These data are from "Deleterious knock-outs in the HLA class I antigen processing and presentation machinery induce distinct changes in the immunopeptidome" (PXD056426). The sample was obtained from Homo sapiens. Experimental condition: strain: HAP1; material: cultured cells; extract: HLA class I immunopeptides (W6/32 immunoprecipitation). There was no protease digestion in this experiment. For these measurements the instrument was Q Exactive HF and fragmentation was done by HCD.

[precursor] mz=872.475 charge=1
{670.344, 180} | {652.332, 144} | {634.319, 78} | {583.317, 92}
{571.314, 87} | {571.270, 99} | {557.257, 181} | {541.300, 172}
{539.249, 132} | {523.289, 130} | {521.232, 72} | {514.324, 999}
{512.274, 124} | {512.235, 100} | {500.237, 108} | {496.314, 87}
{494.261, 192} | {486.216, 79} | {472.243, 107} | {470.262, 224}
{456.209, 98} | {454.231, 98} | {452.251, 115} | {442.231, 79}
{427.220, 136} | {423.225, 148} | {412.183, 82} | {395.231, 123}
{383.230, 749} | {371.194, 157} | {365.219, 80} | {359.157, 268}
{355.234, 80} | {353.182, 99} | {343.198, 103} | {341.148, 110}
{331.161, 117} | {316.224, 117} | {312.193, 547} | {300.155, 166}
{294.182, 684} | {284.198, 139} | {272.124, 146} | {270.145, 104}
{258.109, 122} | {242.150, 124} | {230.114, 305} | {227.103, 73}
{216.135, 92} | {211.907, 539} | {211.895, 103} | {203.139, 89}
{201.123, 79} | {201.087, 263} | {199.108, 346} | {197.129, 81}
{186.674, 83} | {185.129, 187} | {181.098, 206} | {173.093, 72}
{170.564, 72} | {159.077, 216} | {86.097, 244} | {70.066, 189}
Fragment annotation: 70.066 -> imm(P); 86.097 -> imm(L/I); 159.077 -> b2; 185.129 -> y2-H2O; 203.139 -> y2; 230.114 -> b3; 272.124 -> int. AAE; 294.182 -> int. PTL-H2O; 312.193 -> int. PTL; 316.224 -> y3; 331.161 -> a4; 341.148 -> b4-H2O; 359.157 -> b4; 383.230 -> int. PTLA; 456.209 -> b5; 496.314 -> y5-H2O; 514.324 -> y5; 539.249 -> b6-H2O; 557.257 -> b6; 652.332 -> b7-H2O; 670.344 -> b7
Interpretation: SAAEPTLAL
Confidence: 99%
Could also be: -
Mods: none
Molecular formula: C38H65N9O14
Calculated monoisotopic mass: 871.4651 Da
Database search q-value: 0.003
Protein match: Insulin receptor substrate 4 (IRS4, O14654)
Protein's organism: Homo sapiens
Residues the ladder does not order: S1-A2, A8-L9